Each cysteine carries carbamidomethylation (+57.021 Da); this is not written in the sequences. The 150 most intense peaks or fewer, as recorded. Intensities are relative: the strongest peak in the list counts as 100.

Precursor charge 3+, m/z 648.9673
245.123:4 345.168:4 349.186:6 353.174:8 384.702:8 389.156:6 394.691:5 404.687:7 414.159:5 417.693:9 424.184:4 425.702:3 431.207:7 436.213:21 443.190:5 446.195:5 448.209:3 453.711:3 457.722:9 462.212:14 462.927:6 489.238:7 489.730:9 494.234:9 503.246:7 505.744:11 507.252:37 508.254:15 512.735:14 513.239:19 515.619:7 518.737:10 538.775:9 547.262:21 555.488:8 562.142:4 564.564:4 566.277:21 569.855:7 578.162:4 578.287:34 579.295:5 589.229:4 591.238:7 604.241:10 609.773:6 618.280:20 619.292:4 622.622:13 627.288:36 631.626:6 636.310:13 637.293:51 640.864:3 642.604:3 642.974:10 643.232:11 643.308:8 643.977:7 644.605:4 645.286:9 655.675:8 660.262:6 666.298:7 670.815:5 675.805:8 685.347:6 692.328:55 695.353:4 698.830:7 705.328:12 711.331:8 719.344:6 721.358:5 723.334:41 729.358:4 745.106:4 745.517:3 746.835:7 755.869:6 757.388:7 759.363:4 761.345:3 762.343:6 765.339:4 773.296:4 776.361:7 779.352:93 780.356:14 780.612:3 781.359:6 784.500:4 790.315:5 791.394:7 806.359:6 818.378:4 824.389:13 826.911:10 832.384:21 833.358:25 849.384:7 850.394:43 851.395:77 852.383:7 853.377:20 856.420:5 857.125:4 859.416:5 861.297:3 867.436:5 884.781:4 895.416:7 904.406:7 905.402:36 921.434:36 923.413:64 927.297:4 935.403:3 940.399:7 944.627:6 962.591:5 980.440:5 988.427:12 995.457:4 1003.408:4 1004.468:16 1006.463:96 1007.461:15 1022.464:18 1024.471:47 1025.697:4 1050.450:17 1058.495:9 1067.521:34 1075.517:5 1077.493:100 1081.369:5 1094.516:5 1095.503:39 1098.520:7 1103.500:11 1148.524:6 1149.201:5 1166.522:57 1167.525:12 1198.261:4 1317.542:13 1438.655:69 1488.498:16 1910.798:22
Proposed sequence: SRAYSASQ(+0.98)ATAASNAASSSR
Confidence: 0.75
Other candidates: something else (confidence 0.25)
Observed mass: 1943.880 Da
Ion assignments: [(245.123, "y_2-NH3"), (349.186, "y_3"), (353.174, "b_7-H2O(2+)"), (417.693, "b_8-H2O(2+)"), (425.702, "y_9(2+)"), (436.213, "y_4"), (462.212, "b_9(2+)"), (489.238, "y_5-H2O"), (507.252, "y_5"), (508.254, "y_5 13C"), (512.735, "b_10(2+)"), (547.262, "y_12(2+)"), (578.287, "y_6"), (579.295, "y_6 13C"), (618.280, "b_13-H2O(2+)"), (619.292, "b_6-NH3"), (627.288, "b_13(2+)"), (636.310, "b_6"), (642.974, "prec-H2O(3+)"), (643.308, "prec-H2O(3+) 13C"), (675.805, "b_14-NH3(2+)"), (692.328, "y_7"), (705.328, "b_7-H2O"), (711.331, "b_15-NH3(2+)"), (723.334, "b_7"), (746.835, "b_16-NH3(2+)"), (761.345, "y_8-H2O"), (762.343, "y_8-NH3"), (779.352, "y_8"), (780.356, "y_8 13C"), (781.359, "y_8 13C2"), (824.389, "a_8"), (832.384, "y_9-H2O"), (833.358, "y_9-NH3"), (850.394, "y_9"), (851.395, "y_18(2+)"), (852.383, "b_8"), (904.406, "y_10-NH3"), (905.402, "b_9-H2O"), (921.434, "y_10"), (923.413, "b_9"), (1004.468, "y_11-H2O"), (1006.463, "b_10-H2O"), (1007.461, "b_10-H2O 13C"), (1022.464, "y_11"), (1024.471, "b_10"), (1075.517, "y_12-H2O"), (1077.493, "b_11-H2O"), (1095.503, "b_11"), (1148.524, "b_12-H2O"), (1166.522, "b_12"), (1167.525, "b_12 13C"), (1438.655, "b_15")]

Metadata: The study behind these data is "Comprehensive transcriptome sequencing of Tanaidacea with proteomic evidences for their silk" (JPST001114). The sample was obtained from Zeuxo ezoensis. The proteins were cleaved with trypsin. Measured on timsTOF Pro.